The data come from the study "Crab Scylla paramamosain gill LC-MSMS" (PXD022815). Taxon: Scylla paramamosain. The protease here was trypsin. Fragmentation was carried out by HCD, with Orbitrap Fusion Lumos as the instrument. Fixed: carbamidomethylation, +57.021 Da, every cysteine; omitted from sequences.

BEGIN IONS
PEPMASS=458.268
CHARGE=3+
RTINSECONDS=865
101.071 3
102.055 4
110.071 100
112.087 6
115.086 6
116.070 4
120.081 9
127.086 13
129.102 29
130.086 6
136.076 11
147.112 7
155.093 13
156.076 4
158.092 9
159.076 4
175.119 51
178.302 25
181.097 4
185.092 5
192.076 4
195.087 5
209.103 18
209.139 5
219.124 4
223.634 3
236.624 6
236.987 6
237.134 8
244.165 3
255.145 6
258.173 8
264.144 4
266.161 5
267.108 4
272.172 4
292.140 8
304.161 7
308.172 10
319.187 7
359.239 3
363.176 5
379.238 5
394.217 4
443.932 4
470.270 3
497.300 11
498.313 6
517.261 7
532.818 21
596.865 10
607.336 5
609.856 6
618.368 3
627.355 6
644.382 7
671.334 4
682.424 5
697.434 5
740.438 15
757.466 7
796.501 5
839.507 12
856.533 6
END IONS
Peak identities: 175.119 = y1, 258.173 = y4^2, 644.382 = y5, 757.466 = y6, 379.238 = y6^2, 856.533 = y7, 497.300 = y8^2, 532.818 = y9^2, 618.368 = y10^2, 517.261 = b4, 158.092 = y1-NH3, 498.313 = y4-NH3, 627.355 = y5-NH3, 740.438 = y6-NH3, 839.507 = y7-NH3, 609.856 = y10-NH3^2, 292.140 = b2-NH3, 363.176 = b3-NH3, 209.103 = internal AH, 209.139 = internal HV-CO, 237.134 = internal HV, 308.172 = internal AHV, 470.270 = internal EALR, 102.055 = E immonium, 110.071 = H immonium, 112.087 = R-NH3 immonium
Sequences that fit: {"HK[+43.0058]AHVIEALRR": 0.60, "[+43.0058]-HKAHVIEALRR": 0.25}
From protein: Ribosomal protein L10 (D2DSZ1) | Measured neutral mass: 1371.782 Da